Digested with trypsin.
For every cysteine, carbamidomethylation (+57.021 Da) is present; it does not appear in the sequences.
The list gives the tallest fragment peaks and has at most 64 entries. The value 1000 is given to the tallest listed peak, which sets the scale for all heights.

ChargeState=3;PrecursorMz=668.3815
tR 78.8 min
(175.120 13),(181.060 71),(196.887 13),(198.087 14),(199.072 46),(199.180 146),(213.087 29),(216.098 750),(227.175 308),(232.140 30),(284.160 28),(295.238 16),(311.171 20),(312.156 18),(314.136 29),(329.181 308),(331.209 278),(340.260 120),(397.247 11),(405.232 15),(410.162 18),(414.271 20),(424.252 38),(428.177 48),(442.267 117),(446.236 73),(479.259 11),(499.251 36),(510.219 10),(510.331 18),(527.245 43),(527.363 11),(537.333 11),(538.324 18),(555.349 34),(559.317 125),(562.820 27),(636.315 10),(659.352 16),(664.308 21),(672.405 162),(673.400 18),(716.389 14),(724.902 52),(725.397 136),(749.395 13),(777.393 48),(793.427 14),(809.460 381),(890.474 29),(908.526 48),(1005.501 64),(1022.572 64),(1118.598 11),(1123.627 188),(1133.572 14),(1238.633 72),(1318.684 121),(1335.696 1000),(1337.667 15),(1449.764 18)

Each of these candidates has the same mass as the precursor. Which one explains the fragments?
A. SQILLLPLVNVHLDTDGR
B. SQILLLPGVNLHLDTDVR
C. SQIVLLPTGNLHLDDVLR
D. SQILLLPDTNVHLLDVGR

Candidate D. Count the b and y ions that match: 9 for A, 8 for B, 3 for C and 18 for D.

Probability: 99%
Ion assignments:
m/z 175.120: y(1) +R
m/z 232.140: y(2) +G
m/z 331.209: y(3) +V
m/z 446.236: y(4) +D
m/z 559.317: y(5) +L
m/z 672.405: y(6) +L
m/z 809.460: y(7) +H
m/z 405.232: y(7)^2+
m/z 908.526: y(8) +V
m/z 1022.572: y(9) +N
m/z 1123.627: y(10) +T
m/z 1238.633: y(11) +D
m/z 1335.696: y(12) +P
m/z 724.902: y(13)^2+ +L
m/z 216.098: b(2) +SQ
m/z 329.181: b(3) +I
m/z 442.267: b(4) +L
m/z 555.349: b(5) +L
m/z 1318.684: y(12)-17
m/z 659.352: y(12)-18^2+
m/z 716.389: y(13)-17^2+
m/z 198.087: b(2)-18
m/z 199.072: b(2)-17
m/z 311.171: b(3)-18
m/z 312.156: b(3)-17
m/z 424.252: b(4)-18
m/z 537.333: b(5)-18
m/z 538.324: b(5)-17
m/z 414.271: a(4)
m/z 199.180: internal IL-28
m/z 213.087: internal PD
m/z 227.175: internal IL
m/z 314.136: internal PDT
m/z 340.260: internal ILL
m/z 428.177: internal PDTN
m/z 479.259: internal HLLD
m/z 527.245: internal PDTNV
m/z 664.308: internal PDTNVH